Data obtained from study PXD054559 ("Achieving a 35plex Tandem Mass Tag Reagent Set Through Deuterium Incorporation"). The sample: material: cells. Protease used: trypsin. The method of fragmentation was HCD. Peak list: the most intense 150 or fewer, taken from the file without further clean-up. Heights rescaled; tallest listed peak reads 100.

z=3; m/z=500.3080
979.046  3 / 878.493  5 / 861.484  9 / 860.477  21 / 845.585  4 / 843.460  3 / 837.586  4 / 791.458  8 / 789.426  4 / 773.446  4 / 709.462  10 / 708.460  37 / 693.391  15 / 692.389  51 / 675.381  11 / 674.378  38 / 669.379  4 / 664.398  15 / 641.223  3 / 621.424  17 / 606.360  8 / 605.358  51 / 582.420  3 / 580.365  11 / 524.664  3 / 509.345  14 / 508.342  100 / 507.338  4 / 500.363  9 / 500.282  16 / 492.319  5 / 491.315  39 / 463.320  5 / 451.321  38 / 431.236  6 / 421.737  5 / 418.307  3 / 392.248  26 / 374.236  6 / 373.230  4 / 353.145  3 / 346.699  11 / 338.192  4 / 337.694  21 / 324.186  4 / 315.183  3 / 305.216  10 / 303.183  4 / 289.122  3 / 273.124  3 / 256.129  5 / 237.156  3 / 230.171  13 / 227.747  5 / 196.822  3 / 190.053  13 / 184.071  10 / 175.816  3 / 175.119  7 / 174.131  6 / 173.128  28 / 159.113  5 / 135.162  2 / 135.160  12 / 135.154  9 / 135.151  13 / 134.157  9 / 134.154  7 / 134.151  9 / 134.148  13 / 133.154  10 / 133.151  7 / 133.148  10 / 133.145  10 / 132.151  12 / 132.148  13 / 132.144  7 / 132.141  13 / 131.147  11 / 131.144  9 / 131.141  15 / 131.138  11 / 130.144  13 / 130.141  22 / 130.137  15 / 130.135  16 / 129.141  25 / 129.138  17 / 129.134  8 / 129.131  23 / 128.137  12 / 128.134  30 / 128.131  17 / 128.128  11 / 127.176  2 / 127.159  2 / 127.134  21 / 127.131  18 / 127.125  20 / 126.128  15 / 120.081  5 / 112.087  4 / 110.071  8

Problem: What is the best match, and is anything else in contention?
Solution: [+304.2071]-SVNSVSLGK[+304.2071] [99%]

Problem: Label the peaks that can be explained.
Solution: 126.128 (reporter), 127.125 (reporter), 127.131 (reporter), 127.134 (reporter), 128.128 (reporter), 128.131 (reporter), 128.134 (reporter), 128.137 (reporter), 129.131 (reporter), 129.134 (reporter), 129.138 (reporter), 129.141 (reporter), 130.135 (reporter), 130.137 (reporter), 130.141 (reporter), 130.144 (reporter), 131.138 (reporter), 131.141 (reporter), 131.144 (reporter), 131.147 (reporter), 132.141 (reporter), 132.144 (reporter), 132.148 (reporter), 132.151 (reporter), 133.145 (reporter), 133.148 (reporter), 133.151 (reporter), 133.154 (reporter), 134.148 (reporter), 134.151 (reporter), 134.154 (reporter), 134.157 (reporter), 135.151 (reporter), 135.154 (reporter), 135.160 (reporter), 135.162 (reporter), 305.216 (cleaved tag), 392.248 (b1), 451.321 (y1), 463.320 (a2), 491.315 (b2), 492.319 (b2 iso1), 508.342 (y2), 509.345 (y2 iso1), 605.358 (b3), 606.360 (b3 iso1), 621.424 (y3), 664.398 (a4), 674.378 (b4-H2O), 675.381 (b4-H2O iso1), 692.389 (b4), 693.391 (b4 iso1), 708.460 (y4), 709.462 (y4 iso1), 773.446 (b5-H2O), 791.458 (b5), 860.477 (b6-H2O), 861.484 (b6-H2O iso1), 878.493 (b6)

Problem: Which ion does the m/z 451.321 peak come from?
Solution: For m/z 451.321, the assignment is y1: the last residue (K), charge 1+.

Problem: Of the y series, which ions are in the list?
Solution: y1, y2, y3 and y4.

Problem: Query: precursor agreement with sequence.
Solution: Computed m/z 500.3077, giving +0.7 ppm error.